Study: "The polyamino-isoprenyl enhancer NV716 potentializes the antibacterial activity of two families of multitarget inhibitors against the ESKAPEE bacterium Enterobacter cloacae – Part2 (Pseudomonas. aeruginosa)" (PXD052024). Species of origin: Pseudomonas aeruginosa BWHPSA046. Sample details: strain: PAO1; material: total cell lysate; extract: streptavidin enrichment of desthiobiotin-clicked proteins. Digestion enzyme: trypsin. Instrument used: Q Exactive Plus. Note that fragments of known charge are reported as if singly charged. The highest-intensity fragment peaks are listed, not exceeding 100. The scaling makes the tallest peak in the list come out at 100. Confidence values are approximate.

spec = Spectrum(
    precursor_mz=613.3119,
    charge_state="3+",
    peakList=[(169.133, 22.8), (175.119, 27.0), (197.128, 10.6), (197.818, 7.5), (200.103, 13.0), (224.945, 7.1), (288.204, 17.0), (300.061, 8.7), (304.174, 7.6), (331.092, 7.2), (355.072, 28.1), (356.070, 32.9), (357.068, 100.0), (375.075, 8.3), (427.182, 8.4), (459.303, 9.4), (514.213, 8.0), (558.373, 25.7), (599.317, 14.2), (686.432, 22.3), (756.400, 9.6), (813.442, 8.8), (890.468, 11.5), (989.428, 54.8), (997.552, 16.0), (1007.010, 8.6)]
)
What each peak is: 175.119 = y1 +R; 288.204 = y2 +L; 459.303 = y3 +K[Carbamyl]; 558.373 = y4 +V; 686.432 = y5 +Q; 304.174 = b2 +FR; 989.428 = b9; 514.213 = int PGTEE
Candidate peptides:
1. FRPGTEEGDYQVK[Carbamyl]LR (90%)
Calculated monoisotopic mass: 1836.9119 Da
Mass error: +1.1 ppm
Protein match: Translation initiation factor IF-3 (infC, Q9I0A0)
Taxon: Pseudomonas aeruginosa